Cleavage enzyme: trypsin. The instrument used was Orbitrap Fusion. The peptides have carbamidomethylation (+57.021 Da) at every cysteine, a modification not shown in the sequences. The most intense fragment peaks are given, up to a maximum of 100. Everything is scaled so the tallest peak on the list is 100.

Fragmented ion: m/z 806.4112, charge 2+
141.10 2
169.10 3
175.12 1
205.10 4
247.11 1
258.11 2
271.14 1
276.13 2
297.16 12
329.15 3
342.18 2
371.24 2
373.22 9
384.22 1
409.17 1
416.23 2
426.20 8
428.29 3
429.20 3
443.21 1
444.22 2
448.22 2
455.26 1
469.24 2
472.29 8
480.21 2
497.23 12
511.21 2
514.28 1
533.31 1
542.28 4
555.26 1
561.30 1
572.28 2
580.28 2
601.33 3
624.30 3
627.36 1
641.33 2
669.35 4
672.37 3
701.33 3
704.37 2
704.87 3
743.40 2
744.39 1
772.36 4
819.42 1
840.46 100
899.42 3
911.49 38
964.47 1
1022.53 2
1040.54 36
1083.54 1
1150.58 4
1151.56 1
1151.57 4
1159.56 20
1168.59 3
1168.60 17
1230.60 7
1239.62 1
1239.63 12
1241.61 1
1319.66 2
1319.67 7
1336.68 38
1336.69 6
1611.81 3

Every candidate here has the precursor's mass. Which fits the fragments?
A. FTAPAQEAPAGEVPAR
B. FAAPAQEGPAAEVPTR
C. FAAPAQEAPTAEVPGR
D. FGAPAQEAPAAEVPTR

The answer is D. The b and y ions that match come to 1 for A, 10 for B, 1 for C and 19 for D.

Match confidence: 99%
Peak labels:
internal AP-CO	141.10
internal AP	169.10
y_1	175.12
b_2	205.10
internal QE	258.11
b_3	276.13
internal PAQ	297.16
internal AQE	329.15
y_3	373.22
a_5	416.23
internal PAQE	426.20
b_5	444.22
y_4-NH3	455.26
y_4	472.29
internal PAQEA	497.23
b_6-NH3	555.26
b_6	572.28
y_5	601.33
y_6	672.37
b_7	701.33
y_14^2	704.37
y_14^2+i	704.87
y_7	743.40
b_8	772.36
y_8	840.46
y_9	911.49
y_10-H2O	1022.53
y_10	1040.54
y_11-H2O	1150.58
y_11-NH3	1151.57
y_11	1168.60
y_12	1239.63
y_13-NH3	1319.66
y_13	1336.69
precursor	1611.81